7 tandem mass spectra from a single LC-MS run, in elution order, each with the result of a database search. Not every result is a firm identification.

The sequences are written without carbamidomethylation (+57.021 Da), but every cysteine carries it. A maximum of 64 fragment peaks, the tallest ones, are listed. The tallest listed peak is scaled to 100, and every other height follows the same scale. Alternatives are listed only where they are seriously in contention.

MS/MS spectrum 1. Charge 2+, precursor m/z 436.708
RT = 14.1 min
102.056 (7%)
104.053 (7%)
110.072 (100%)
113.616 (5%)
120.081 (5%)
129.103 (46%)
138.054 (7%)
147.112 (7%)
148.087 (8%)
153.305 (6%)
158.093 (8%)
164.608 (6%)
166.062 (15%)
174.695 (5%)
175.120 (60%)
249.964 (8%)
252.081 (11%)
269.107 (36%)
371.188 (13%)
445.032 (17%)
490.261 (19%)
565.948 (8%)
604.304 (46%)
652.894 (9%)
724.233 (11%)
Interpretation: MHNSIDR
P(correct): 98%
Other possibilities: n/a
Backbone bonds with an ion: 4 of 6
Fragment annotation: [(110.07, "immonium H"), (175.12, "y1"), (604.30, "y5"), (269.11, "b2"), (490.26, "y4"), (371.19, "y6(2+)"), (158.09, "y1-NH3"), (104.05, "immonium M")]

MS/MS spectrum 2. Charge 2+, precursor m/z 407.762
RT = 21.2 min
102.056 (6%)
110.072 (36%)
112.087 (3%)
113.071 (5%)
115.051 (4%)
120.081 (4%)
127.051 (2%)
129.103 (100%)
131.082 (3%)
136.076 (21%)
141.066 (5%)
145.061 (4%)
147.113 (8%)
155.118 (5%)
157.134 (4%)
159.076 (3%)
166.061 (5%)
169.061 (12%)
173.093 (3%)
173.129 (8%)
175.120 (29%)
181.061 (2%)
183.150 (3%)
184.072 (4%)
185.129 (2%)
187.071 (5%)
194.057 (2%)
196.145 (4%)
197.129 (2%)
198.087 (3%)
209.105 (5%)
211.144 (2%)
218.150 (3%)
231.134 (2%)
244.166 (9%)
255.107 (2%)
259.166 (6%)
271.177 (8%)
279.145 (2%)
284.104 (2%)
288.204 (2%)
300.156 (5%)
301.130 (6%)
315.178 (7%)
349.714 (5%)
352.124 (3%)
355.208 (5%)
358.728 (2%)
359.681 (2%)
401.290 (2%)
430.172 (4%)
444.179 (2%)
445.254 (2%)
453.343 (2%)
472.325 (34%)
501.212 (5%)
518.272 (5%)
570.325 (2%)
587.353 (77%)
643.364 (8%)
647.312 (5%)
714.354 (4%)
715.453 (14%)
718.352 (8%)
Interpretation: VKDALLR
P(correct): 99%
Other possibilities: n/a
Backbone bonds with an ion: 6 of 6
Fragment annotation: [(587.35, "y5"), (472.33, "y4"), (175.12, "y1"), (715.45, "y6"), (271.18, "y2-NH3"), (300.16, "int(DAL)"), (349.71, "y6-NH3(2+)"), (112.09, "immonium R-NH3"), (288.20, "y2"), (570.33, "y5-NH3"), (401.29, "y3"), (211.14, "b2-NH3")]

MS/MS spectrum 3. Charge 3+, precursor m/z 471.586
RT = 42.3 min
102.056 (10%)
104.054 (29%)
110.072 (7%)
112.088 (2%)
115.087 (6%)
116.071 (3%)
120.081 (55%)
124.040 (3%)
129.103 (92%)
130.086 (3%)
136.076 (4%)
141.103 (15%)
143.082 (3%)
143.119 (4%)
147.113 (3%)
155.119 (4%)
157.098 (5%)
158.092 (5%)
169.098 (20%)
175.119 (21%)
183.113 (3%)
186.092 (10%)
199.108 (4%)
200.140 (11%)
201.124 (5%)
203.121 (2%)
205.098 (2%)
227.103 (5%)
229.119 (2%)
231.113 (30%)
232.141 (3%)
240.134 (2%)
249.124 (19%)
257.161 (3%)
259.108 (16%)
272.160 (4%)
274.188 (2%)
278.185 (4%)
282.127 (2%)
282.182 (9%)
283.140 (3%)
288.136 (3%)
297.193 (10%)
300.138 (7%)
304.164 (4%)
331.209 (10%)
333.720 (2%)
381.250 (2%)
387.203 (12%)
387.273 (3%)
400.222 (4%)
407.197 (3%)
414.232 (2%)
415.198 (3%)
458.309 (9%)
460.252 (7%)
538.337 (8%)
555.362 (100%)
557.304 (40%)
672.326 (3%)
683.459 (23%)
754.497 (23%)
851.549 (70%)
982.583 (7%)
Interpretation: AAVTGIVEDPEVGR
P(correct): 90%
Other possibilities: n/a
Backbone bonds with an ion: 8 of 13
Fragment annotation: [(557.30, "y5"), (175.12, "y1"), (102.06, "immonium E"), (331.21, "y3"), (460.25, "y4"), (115.09, "a2"), (158.09, "y1-NH3"), (400.22, "b5"), (143.08, "b2"), (232.14, "y2"), (672.33, "y6"), (112.09, "immonium R-NH3")]
Likely also present: EFGVMPAKPAIVR (3+, m/z 472.27): y2 274.19, y3 387.27, y4 458.31, y5 555.36, y6 683.46, y7 754.50, y8 851.55, y9 982.58

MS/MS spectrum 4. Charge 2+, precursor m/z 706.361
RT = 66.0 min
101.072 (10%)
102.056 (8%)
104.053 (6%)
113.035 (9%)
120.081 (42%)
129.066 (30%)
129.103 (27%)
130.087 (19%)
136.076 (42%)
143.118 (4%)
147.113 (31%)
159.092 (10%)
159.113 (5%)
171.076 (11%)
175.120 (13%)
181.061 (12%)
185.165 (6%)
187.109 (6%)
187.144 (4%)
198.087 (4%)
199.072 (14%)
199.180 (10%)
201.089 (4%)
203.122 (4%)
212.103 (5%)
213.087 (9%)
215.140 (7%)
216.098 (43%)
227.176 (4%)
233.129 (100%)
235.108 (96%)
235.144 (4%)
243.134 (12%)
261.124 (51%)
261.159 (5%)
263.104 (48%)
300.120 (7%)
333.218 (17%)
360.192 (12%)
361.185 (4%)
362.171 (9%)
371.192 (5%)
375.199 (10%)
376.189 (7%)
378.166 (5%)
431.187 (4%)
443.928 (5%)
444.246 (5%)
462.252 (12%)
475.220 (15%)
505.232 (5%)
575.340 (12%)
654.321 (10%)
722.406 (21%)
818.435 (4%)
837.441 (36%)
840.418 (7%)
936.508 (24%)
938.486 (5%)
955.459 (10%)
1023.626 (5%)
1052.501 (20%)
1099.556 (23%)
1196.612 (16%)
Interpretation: TNPYVDFLESVK
P(correct): 99%
Other possibilities: n/a
Backbone bonds with an ion: 9 of 11
Fragment annotation: [(216.10, "b2"), (120.08, "immonium F"), (136.08, "immonium Y"), (837.44, "y7"), (147.11, "y1"), (129.10, "y1-H2O"), (936.51, "y8"), (1099.56, "y9"), (722.41, "y6"), (130.09, "y1-NH3"), (333.22, "y3"), (1196.61, "y10"), (475.22, "int(PYVD)"), (199.07, "b2-NH3"), (360.19, "int(PYV)"), (575.34, "y5"), (462.25, "y4"), (362.17, "int(VDF)"), (102.06, "immonium E"), (376.19, "int(DFL)"), (444.25, "y4-H2O"), (505.23, "int(DFLE)"), (378.17, "int(YVD)"), (198.09, "b2-H2O")]

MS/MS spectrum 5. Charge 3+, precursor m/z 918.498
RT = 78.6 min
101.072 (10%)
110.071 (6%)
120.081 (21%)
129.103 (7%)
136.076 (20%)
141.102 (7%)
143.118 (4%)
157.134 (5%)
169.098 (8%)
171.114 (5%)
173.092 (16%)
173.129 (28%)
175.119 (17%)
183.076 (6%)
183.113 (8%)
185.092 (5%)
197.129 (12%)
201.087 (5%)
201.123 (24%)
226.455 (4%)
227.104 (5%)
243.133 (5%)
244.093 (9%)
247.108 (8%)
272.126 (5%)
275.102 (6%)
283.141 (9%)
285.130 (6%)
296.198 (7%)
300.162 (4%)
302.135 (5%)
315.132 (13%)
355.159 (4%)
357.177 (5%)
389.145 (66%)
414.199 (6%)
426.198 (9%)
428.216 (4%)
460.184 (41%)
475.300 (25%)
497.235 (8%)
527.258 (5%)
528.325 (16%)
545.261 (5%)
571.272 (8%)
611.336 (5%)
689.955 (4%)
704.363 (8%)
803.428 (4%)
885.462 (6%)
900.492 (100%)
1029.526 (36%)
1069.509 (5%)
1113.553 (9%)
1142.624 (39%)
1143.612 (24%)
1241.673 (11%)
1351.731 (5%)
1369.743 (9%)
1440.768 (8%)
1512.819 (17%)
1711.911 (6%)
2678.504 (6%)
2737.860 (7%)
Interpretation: LSLGDAAVLTTAEAAQVLEPVNDTAKR
P(correct): 90%
Other possibilities: n/a
Backbone bonds with an ion: 12 of 26
Fragment annotation: [(900.49, "y8"), (1142.62, "y10"), (1029.53, "y9"), (173.13, "a2"), (475.30, "y4"), (201.12, "b2"), (175.12, "y1"), (1512.82, "b16"), (173.09, "int(TA)"), (315.13, "int(GDAA)"), (197.13, "int(PV)"), (1241.67, "y11"), (101.07, "immonium Q"), (1369.74, "y12"), (426.20, "int(PVND)"), (244.09, "int(GDA)"), (1440.77, "y13"), (183.11, "b2-H2O"), (704.36, "y6"), (296.20, "b3-H2O"), (1711.91, "y16"), (183.08, "int(AE-H2O)"), (201.09, "int(AE)"), (227.10, "int(EP)"), (1351.73, "y12-H2O"), (243.13, "int(LE)"), (357.18, "int(LGDA)"), (302.14, "int(TAE)"), (171.11, "int(LG)"), (272.13, "int(AEA)"), (803.43, "y7"), (143.12, "int(LG-CO)")]

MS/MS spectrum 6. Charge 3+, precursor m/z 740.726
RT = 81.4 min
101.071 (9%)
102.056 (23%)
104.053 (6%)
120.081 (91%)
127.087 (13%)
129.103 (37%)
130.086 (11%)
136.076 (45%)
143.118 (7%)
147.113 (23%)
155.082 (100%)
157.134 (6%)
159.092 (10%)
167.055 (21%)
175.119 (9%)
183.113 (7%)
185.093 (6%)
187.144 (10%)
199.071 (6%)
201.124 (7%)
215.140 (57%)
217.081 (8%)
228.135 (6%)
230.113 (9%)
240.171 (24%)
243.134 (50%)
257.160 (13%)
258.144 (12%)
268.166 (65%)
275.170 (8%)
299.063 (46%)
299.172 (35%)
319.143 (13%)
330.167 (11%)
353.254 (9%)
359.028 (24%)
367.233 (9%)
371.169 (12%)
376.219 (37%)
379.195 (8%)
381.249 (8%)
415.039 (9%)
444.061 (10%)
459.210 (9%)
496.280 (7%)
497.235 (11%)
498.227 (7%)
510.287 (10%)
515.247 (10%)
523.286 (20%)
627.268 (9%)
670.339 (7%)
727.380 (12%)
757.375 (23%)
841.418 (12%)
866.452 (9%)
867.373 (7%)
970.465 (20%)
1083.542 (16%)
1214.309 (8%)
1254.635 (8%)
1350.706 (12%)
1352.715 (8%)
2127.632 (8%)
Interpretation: LESELNAIPGIIENGFFTQK
P(correct): 99%
Other possibilities: n/a
Backbone bonds with an ion: 13 of 19
Fragment annotation: [(120.08, "immonium F"), (268.17, "int(IPG)"), (215.14, "a2"), (243.13, "b2"), (129.10, "y1-H2O"), (376.22, "y3"), (299.17, "int(LNA)"), (147.11, "y1"), (102.06, "immonium E"), (757.38, "b7"), (523.29, "y4"), (970.47, "y8"), (1083.54, "y9"), (319.14, "int(NGF)"), (257.16, "y2-H2O"), (841.42, "y7"), (258.14, "y2-NH3"), (727.38, "y6"), (1350.71, "y12"), (130.09, "y1-NH3"), (330.17, "b3"), (101.07, "immonium Q"), (459.21, "b4"), (275.17, "y2"), (381.25, "int(IPGI)")]

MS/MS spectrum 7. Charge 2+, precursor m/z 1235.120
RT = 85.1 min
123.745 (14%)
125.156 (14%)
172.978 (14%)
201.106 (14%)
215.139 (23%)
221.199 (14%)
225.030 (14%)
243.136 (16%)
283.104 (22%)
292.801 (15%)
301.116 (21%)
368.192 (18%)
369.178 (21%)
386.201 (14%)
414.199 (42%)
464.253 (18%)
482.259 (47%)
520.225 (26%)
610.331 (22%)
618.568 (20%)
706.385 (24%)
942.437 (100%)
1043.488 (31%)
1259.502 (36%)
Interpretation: IEGNILTLLDGATDTPMYQFEK
P(correct): 60%
Other possibilities: something else, probability 40%
Fragment annotation: [(942.44, "y7"), (414.20, "b4"), (1043.49, "y8"), (520.23, "int(PMYQ)"), (215.14, "a2"), (283.10, "int(EGN-H2O)"), (301.12, "int(EGN)"), (243.14, "b2"), (386.20, "a4")]

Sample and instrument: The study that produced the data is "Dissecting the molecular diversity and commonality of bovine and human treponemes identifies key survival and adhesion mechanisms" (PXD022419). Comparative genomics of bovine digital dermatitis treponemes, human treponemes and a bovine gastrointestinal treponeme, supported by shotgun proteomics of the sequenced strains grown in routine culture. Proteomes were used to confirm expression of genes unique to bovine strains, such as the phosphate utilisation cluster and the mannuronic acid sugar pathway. Sample conditions: material: cell pellet. Proteolysis: trypsin. Source instrument: Q Exactive.